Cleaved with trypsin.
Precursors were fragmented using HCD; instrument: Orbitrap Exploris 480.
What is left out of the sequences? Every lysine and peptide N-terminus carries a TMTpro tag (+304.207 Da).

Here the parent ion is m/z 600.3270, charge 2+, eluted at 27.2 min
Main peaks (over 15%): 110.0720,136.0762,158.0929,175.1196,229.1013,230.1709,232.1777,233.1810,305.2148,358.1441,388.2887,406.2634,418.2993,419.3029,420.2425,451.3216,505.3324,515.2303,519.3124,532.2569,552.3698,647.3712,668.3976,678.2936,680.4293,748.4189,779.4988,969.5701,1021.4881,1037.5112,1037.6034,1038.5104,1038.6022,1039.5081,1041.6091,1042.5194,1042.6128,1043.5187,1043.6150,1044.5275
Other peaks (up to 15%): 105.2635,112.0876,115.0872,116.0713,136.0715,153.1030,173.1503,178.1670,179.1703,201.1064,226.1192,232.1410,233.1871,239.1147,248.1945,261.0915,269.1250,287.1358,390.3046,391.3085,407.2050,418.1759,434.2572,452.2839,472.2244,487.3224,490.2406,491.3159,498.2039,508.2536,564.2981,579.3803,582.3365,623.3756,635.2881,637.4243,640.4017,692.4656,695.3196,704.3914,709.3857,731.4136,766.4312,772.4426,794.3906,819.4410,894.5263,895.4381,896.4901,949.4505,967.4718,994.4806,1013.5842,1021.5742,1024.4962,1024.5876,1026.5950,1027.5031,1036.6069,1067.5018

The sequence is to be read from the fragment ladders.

With m/z 600.3270 and charge 2+, the precursor has a neutral mass of 1198.639 Da.

y series (read from the C-terminus; start 19.018, water plus a proton):
y1 175.1196: +156.1018 = R
y ion 532.2569: +357.1373 = residues not identified by this step
y ion 695.3196: +163.0627 = Y
y ion 794.3906: +99.0710 = V
Gap from the last y ion to MH+: 405.26 = T with the terminal +304.21

For the b series, read from the N-terminus and start from a proton (1.007):
b1 406.2634: +405.2561 = T with the terminal +304.21
b2 505.3324: +99.0690 = V
b3 668.3976: +163.0652 = Y
b5 896.4901: +228.0925 = maybe D + L/I, or E + V, or M + P, or N + N; order not shown
Last b ion to MH+ minus water: 285.15 = maybe E + R, or V + W; order not shown

b 896.4901 plus y 175.1196 differs from the neutral mass plus two protons by 129.04 = E

Reading, N- to C-terminus: TVY[228.0925]ER (unresolved stretches are given as masses).

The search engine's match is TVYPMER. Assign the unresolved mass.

PM weighs 228.093, for the gap of 228.0925.
Calculated mass 1198.634 Da; observed 1198.639 Da.

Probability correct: 99%
Fragment ions:
m/z 112.0876: Imm-R-NH3
m/z 136.0762: Imm-Y
m/z 158.0929: y1-NH3
m/z 175.1196: y1
m/z 287.1358: y2-NH3
m/z 305.2148: cleaved tag
m/z 406.2634: b1
m/z 418.1759: y3-NH3
m/z 487.3224: b2-H2O
m/z 505.3324: b2
m/z 515.2303: y4-NH3
m/z 532.2569: y4
m/z 640.4017: a3
m/z 668.3976: b3
m/z 678.2936: y5-NH3
m/z 695.3196: y5
m/z 794.3906: y6
m/z 896.4901: b5